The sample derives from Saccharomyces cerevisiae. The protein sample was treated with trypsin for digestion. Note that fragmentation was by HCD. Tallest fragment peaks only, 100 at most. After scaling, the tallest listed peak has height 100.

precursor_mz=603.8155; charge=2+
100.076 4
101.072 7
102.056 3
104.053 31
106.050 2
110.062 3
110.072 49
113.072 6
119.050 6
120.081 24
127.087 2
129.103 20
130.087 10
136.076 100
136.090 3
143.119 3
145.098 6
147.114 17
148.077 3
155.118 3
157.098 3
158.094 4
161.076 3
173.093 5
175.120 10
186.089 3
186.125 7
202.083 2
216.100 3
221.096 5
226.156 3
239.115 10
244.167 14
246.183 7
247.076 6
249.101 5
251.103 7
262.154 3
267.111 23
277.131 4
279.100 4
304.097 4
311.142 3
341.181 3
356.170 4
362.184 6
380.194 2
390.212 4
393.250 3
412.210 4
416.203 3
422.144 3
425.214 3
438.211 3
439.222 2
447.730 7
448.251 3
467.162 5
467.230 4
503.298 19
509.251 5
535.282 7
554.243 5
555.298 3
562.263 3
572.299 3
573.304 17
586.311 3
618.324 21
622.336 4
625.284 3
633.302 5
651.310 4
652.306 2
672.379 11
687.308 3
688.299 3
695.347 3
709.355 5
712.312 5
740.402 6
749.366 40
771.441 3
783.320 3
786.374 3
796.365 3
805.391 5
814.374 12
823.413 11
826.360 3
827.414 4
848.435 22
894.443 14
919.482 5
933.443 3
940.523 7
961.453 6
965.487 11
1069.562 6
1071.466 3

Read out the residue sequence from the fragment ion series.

The precursor appears at m/z 603.8155 with charge 2+; its neutral mass is 1205.616 Da.

The y-ion series, read from the C-terminus, with a start of 19.018 (water plus a proton):
y1 147.114: +128.096 = K
y2 246.183: +99.069 = V
y3 393.250: +147.067 = F
y? 740.402: +347.152 = residues left unassigned
y? 827.414: +87.012 = S
Delta mass, final y ion to intact peptide (MH+): 379.21 = residues left unassigned

b ladder, read from the N-terminal end, beginning with a proton (1.007):
b2 267.111: +266.104 = a gap (could be E + H, in either order)
b3 380.194: +113.083 = L/I
b4 467.230: +87.036 = S
b6 651.310: +184.080 = a gap (could be P + S, in either order)
b7 814.374: +163.064 = Y
b8 961.453: +147.079 = F
Delta (MH+ - H2O - last b): 227.16 = a gap (could be K + V, in either order)

Result: (266.104 Da)LS(184.080 Da)YFVK, incomplete where a mass is shown. L stands for leucine or isoleucine, which have the same mass.

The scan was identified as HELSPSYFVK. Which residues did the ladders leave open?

The gap of 266.104 is HE, calculated 266.102.
The gap of 184.080 is PS, calculated 184.085.
The peptide's calculated mass is 1205.608 Da.

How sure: 99%
Peaks accounted for: 136.076 -> Y immonium | 110.072 -> H immonium | 120.081 -> F immonium | 267.111 -> b(2) | 129.103 -> y(1)-H2O | 147.114 -> y(1) | 814.374 -> b(7) | 239.115 -> a(2) | 130.087 -> y(1)-NH3 | 940.523 -> y(8) | 246.183 -> y(2) | 535.282 -> y(9)++ | 961.453 -> b(8) | 740.402 -> y(6) | 362.184 -> b(3)-H2O | 1069.562 -> y(9) | 633.302 -> b(6)-H2O | 249.101 -> b(2)-H2O | 651.310 -> b(6) | 467.230 -> b(4) | 827.414 -> y(7) | 393.250 -> y(3) | 796.365 -> b(7)-H2O | 102.056 -> E immonium | 380.194 -> b(3)